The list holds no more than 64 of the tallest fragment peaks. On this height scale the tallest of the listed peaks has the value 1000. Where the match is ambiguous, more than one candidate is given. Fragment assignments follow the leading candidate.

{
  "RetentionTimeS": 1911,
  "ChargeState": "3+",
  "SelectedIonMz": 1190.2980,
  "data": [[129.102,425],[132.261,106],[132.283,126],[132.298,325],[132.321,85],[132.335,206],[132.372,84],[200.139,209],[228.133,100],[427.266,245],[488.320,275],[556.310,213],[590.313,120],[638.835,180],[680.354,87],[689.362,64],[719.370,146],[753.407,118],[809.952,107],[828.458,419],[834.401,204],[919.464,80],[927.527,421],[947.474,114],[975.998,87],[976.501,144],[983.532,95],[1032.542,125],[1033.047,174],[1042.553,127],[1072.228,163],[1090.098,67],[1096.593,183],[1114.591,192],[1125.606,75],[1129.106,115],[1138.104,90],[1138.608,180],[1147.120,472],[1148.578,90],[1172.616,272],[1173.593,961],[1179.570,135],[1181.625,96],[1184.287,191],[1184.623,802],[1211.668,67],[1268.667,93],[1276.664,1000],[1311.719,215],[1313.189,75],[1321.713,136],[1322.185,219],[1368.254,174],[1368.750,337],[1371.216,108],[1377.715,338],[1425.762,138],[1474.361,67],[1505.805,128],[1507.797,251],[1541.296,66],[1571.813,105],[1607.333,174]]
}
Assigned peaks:
200.14  a2
228.13  b2
427.27  b4
488.32  y4
556.31  b5
590.31  y10 2+
638.84  y11 2+
680.35  y12-H2O 2+
689.36  y12 2+
719.37  b6
753.41  y13 2+
809.95  y14 2+
828.46  y7
834.40  b7
919.46  b16 2+
927.53  y8
947.47  b8
976.00  b17 2+
976.50  b17 2+ isotope
983.53  y17 2+
1032.54  b18 2+
1033.05  b18 2+ isotope
1042.55  y9
1090.10  y19 2+
1096.59  b19 2+
1114.59  y29 3+
1138.10  b20-H2O 2+
1138.61  b20-NH3 2+
1147.12  b20 2+
1184.29  precursor-H2O 3+
1184.62  precursor-NH3 3+
1276.66  y11
1311.72  y23 2+
1368.25  y24 2+
1368.75  y24 2+ isotope
1371.22  b24 2+
1377.72  y12
1425.76  y25 2+
1505.81  y13
1541.30  b27 2+
1571.81  y27 2+
1607.33  y28 2+
Hits:
#1 NLKAEYDLSNNKNVSFILKTPHDVPQDILSR | 99%
Modifications: none
Elemental formula: C158H254N44O50
Calculated monoisotopic mass: 3567.8685 Da
Intensity explained: 68%
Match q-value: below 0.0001
Protein: Valine--tRNA ligase (valS, B2UMS7)
Position in protein: 754-784
Protein's organism: Akkermansia muciniphila
Precursor neutral mass: 3567.872 Da

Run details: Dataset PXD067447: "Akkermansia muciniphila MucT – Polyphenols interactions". Sample organism: Akkermansia muciniphila ATCC BAA-835. Sample conditions: strain: MucT (ATCC BAA-835); material: cells; medium: basal medium; treatment: vehicle control; time: 12 h. Digestion was done with trypsin. Peptides were fragmented with HCD and the spectra were recorded on Orbitrap Exploris 480.